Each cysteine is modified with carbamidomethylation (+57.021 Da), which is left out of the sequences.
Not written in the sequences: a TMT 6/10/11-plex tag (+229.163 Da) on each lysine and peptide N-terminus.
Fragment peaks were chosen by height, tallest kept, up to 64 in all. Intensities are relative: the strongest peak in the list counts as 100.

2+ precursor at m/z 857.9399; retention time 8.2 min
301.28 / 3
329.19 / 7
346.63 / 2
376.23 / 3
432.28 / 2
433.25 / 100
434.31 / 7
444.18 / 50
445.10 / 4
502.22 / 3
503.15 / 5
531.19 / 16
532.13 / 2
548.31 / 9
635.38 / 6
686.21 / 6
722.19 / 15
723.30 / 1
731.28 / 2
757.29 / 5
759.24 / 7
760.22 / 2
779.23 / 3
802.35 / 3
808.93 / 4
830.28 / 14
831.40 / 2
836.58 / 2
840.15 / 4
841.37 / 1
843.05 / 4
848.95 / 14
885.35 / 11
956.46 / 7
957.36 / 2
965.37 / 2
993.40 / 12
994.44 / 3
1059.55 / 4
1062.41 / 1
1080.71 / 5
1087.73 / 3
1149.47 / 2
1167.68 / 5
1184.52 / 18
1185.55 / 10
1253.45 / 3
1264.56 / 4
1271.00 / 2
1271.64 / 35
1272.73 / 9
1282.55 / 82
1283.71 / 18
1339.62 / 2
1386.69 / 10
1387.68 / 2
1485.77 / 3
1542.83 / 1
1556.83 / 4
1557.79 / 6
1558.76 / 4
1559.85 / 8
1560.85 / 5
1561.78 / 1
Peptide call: VDSPMAYSSN(deam)GK (prob. 99%)
PTMs: deamidation on N10; Chemical formula: C68[13C]8H121N15[15N]2O25S; Calculated monoisotopic mass: 1713.8649 Da; From protein: Occludin (OCLN, Q16625); Species: Homo sapiens; Order taken from the database: P4-M5
Fragment matches: 301.28: a1; 329.19: b1; 376.23: y1; 433.25: y2; 434.31: y2 M+1; 444.18: b2; 445.10: b2 M+1; 503.15: a3; 531.19: b3; 532.13: b3 M+1; 548.31: y3; 635.38: y4; 722.19: y5; 723.30: y5 M+1; 731.28: a5; 759.24: b5; 760.22: b5 M+1; 802.35: a6; 830.28: b6; 831.40: b6 M+1; 848.95: parent-H2O^2+; 885.35: y6; 956.46: y7; 957.36: y7 M+1; 965.37: a7; 993.40: b7; 994.44: b7 M+1; 1062.41: b8-H2O; 1149.47: b9-H2O; 1184.52: y9; 1185.55: y9 M+1; 1253.45: y10-H2O; 1264.56: b10-H2O; 1271.64: y10; 1272.73: y10 M+1; 1282.55: b10; 1283.71: b10 M+1; 1339.62: b11; 1386.69: y11; 1387.68: y11 M+1

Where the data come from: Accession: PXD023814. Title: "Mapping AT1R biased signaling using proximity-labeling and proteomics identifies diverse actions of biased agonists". Origin (species): Homo sapiens. Conditions of this sample: material: cells (streptavidin-enriched proximity-labeled proteins); genotype: doxycycline-inducible AT1R-APEX overexpression; extract: biotin-streptavidin enrichment; method: TMT multiplexed labeling, Orbitrap. Proteins were cut into peptides with trypsin. Fragment ions were generated by CID. Fragment tolerance: 0.5 m/z.